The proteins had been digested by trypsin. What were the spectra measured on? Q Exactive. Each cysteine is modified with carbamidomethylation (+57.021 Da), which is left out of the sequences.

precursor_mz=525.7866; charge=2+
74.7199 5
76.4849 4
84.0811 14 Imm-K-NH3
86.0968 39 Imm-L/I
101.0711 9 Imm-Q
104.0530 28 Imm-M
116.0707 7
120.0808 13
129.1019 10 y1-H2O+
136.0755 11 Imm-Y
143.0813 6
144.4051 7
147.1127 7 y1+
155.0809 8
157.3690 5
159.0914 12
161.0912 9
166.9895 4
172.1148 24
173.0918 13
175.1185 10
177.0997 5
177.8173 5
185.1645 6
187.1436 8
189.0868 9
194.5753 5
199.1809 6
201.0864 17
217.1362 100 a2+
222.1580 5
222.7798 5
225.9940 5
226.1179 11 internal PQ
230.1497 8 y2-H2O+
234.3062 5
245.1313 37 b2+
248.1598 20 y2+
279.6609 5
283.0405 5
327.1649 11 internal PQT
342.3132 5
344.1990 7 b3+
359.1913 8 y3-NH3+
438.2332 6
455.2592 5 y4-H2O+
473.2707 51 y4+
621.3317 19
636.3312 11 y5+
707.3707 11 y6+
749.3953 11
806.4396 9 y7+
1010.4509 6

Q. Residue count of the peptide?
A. Residue count: 9.

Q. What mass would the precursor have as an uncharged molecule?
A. Using (m/z − 1.00728) × 2, the mass is 1049.559 Da.

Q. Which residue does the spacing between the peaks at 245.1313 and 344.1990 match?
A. The gap amounts to 99.0677; the matching residue is valine (V) at residue mass 99.0684.

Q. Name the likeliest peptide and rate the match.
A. MLVAYPQTK
Confidence in the match: 0.99

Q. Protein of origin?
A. Hemoglobin subunit alpha-B-like (LOC115576217, A0A671UGD7), residues 33 to 41.